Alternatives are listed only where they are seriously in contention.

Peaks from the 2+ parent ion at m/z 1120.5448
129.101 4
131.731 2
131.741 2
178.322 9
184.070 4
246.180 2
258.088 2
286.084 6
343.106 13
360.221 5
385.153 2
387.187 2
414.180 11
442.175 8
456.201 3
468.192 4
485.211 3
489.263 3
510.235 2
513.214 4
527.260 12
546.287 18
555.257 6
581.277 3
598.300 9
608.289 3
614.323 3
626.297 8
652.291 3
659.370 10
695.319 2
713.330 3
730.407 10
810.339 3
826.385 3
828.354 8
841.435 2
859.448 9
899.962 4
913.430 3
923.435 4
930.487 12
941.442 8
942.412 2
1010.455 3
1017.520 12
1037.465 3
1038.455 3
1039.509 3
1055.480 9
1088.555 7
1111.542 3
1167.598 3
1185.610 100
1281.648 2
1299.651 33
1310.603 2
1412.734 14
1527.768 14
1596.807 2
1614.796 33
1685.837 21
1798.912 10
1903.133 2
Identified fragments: y2+ +VK = 246.180, y3+ +N = 360.221, y4+ +E = 489.263, y5+ +G = 546.287, y6+ +L = 659.370, y7+ +A = 730.407, y8+ +E = 859.448, y9+ +A = 930.487, y10+ +S = 1017.520, y11+ +A = 1088.555, y12+ +P = 1185.610, y13+ +N = 1299.651, y14+ +L = 1412.734, y15+ +D = 1527.768, y16+ +S = 1614.796, y17+ +A = 1685.837, y18+ +L = 1798.912, y18++ = 899.962, b2+ +GC[Nethylmaleimide] = 286.084, b3+ +G = 343.106, b4+ +V = 442.175, b5+ +L = 555.257, b6+ +A = 626.297, b7+ +S = 713.330, b8+ +D = 828.354, b9+ +L = 941.442, b10+ +N = 1055.480, b13+ +PAS = 1310.603, y1-H2O+ = 129.101, y8-H2O+ = 841.435, y12-H2O+ = 1167.598, y13-H2O+ = 1281.648, b6-H2O+ = 608.289, b7-H2O+ = 695.319, b8-H2O+ = 810.339, b9-H2O+ = 923.435, b10-H2O+ = 1037.465, b10-NH3+ = 1038.455, a2+ = 258.088, a4+ = 414.180, a5+ = 527.260, a6+ = 598.300, p-H2O++ = 1111.542, internal C[Nethylmaleimide]GV = 385.153, internal LASD = 387.187
Candidate peptides:
1. GC[Nethylmaleimide]GVLASDLNPASAEALGENVK	99%
Formula: C94H154N26O35S | Monoisotopic mass: 2239.0791 Da | Explained intensity: 88% | Neutral mass: 2239.075 Da

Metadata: Species listed for the study: Yarrowia lipolytica and Rhodotorula toruloides. Sample conditions: strain: IFO0880; material: cells; method: label-free data-dependent acquisition, Orbitrap Fusion Lumos. Protein digestion was performed with trypsin. Peptide fragmentation: HCD.